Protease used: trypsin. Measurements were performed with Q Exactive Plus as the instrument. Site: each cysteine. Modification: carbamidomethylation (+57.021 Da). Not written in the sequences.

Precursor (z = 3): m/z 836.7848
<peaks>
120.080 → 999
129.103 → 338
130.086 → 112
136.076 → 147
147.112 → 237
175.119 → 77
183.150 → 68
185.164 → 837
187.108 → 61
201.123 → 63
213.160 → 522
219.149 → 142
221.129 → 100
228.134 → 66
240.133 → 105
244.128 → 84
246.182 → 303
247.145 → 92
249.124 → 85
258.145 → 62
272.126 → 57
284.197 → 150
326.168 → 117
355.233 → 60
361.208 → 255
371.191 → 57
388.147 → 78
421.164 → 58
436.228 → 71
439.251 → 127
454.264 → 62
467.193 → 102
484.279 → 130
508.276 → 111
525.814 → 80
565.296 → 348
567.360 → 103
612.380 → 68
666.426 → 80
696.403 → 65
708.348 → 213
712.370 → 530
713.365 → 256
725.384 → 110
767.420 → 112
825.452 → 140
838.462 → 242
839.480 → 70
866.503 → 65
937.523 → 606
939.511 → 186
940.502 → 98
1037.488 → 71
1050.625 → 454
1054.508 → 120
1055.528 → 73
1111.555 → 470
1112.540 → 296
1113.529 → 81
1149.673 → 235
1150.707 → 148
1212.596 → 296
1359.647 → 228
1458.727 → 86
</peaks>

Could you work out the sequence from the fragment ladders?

In neutral form, the 3+ precursor at m/z 836.7848 has a mass of 2507.333 Da.

y series read C-terminus first; origin at water plus a proton (19.018):
y1 147.112: +128.094 = K
y2 246.182: +99.070 = V
y3 361.208: +115.026 = D
y4 508.276: +147.068 = F
y5 565.296: +57.020 = G
y6 712.370: +147.074 = F
y7 825.452: +113.082 = L/I
y8 939.511: +114.059 = N
y10 1111.555: +172.044 = perhaps D + G (order unknown)
y11 1212.596: +101.041 = T
y12 1359.647: +147.051 = F
y13 1458.727: +99.080 = V
Delta (MH+ - last y): 1049.61 = a gap, not read here

Beginning at a proton (1.007), read the b ions from the N-terminus:
b2 213.160: +212.153 = perhaps L/I + V (order unknown)
b3 284.197: +71.037 = A
b4 355.233: +71.036 = A
b5 484.279: +129.046 = E
b6 612.380: +128.101 = K
b? 1050.625: +438.245 = a gap, not read here

That gives {212.153}AAEK{438.245}VFT{172.044}NLFGFDVK; these steps do not settle the rest. Read L as L or I.

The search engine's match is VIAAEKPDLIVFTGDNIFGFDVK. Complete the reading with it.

- VI: calculated 212.152, observed 212.153
- PDLI: calculated 438.248, observed 438.245
- GD: calculated 172.048, observed 172.044
The whole peptide comes to 2507.331 Da, against 2507.333 measured.

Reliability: very high, 99%
Peaks accounted for:
* 120.080 = immonium F
* 129.103 = y1-18
* 130.086 = y1-17
* 147.112 = y1
* 185.164 = a2
* 213.160 = b2
* 219.149 = internal VF-28
* 221.129 = internal FT-28
* 228.134 = internal NI
* 240.133 = internal EK-18
* 246.182 = y2
* 247.145 = internal VF
* 249.124 = internal FT
* 258.145 = internal EK
* 272.126 = internal AAE
* 284.197 = b3
* 355.233 = b4
* 361.208 = y3
* 388.147 = internal TGDN
* 454.264 = internal KPDL
* 467.193 = internal FGFD
* 484.279 = b5
* 508.276 = y4
* 525.814 = b10^2+
* 565.296 = y5
* 612.380 = b6
* 712.370 = y6
* 825.452 = y7
* 937.523 = b9
* 939.511 = y8
* 1037.488 = y9-17
* 1050.625 = b10
* 1054.508 = y9
* 1111.555 = y10
* 1149.673 = b11
* 1212.596 = y11
* 1359.647 = y12
* 1458.727 = y13